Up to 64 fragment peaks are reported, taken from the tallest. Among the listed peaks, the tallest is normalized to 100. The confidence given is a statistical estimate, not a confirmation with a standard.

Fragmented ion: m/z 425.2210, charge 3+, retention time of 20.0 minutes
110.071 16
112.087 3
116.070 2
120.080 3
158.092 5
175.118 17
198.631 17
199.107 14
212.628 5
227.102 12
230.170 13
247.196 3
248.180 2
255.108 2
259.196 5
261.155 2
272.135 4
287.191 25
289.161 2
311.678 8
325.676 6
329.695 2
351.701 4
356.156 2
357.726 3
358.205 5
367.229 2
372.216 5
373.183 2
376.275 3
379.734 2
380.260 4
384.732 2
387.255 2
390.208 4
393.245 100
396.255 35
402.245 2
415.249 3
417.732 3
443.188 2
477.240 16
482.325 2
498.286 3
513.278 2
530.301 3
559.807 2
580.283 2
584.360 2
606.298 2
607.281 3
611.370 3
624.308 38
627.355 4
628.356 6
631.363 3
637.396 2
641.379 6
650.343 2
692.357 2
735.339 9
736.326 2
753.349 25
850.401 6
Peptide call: [TMT6plex]-GHPEFSTNR
Confidence: 0.99
Elemental formula: C52[13C]4H85N16[15N]O17
Mass error: -0.2 ppm
Share of listed intensity explained: 56%
Cleavages seen: 8 of 8
Protein: Triosephosphate isomerase (USP5, A0ABI7XRR2)
Measured neutral mass: 1272.641 Da
Marked peaks: 110.071 = imm. H, 112.087 = imm. R-NH3, 120.080 = imm. F, 158.092 = y1-NH3, 175.118 = y1, 199.107 = internal PE-CO, 212.628 = b2 2+, 227.102 = internal PE, 230.170 = whole tag, 259.196 = a1, 261.155 = b3 2+, 272.135 = y2-NH3, 287.191 = b1, 289.161 = y2, 325.676 = b4 2+, 373.183 = y3-NH3, 390.208 = y3, 396.255 = a2, 477.240 = y4, 606.298 = y5-H2O, 607.281 = y5-NH3, 624.308 = y5, 650.343 = b4, 735.339 = y6-H2O, 736.326 = y6-NH3, 753.349 = y6, 850.401 = y7

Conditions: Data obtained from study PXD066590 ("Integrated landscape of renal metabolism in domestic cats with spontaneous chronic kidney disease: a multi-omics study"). The biological material was derived from Felis catus. Sample conditions: material: kidney cortex. Proteolysis: trypsin. Acquired on Orbitrap Fusion Lumos.